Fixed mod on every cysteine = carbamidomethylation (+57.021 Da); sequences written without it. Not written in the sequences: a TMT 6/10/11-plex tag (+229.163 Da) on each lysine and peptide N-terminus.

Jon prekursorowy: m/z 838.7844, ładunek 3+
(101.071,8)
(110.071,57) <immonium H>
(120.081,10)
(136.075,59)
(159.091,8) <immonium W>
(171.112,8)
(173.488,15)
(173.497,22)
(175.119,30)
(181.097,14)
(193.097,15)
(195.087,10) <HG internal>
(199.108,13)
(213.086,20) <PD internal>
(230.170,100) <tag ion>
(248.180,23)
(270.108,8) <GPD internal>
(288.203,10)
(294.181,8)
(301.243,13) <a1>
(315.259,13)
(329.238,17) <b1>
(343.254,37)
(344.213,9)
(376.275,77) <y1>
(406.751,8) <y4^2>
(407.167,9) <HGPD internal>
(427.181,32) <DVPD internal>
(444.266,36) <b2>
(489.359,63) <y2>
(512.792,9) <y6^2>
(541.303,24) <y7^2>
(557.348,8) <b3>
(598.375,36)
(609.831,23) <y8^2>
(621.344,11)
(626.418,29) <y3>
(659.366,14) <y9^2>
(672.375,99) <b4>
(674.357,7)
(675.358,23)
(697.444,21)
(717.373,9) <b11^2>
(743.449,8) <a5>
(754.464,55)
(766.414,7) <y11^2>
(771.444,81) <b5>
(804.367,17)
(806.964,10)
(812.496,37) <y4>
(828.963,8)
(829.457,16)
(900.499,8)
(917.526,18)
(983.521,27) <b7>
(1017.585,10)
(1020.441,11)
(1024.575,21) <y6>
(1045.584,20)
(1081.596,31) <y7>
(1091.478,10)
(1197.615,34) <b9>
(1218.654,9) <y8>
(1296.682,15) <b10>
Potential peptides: {"VDIDVPDVDVHGPDWHLK": "firm, 99%"}
Modifications: only the fixed ones | Elemental formula: C109[13C]8H178N26[15N]2O33 | Bonds covered: 14 of 17 | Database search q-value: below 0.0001 | Measured neutral mass: 2513.331 Da | Residues whose order the peaks leave open: P6-D7, V8-D9, P13-D14

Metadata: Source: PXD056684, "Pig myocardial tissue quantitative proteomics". Source organism: Sus scrofa domesticus. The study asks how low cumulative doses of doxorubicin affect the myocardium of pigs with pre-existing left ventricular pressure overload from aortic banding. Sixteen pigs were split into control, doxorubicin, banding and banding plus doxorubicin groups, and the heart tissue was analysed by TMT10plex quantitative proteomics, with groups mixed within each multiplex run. The sample: strain: Large White; material: myocardial tissue. Enzyme used for proteolysis: trypsin. Instrument = Orbitrap Fusion; fragmentation = HCD.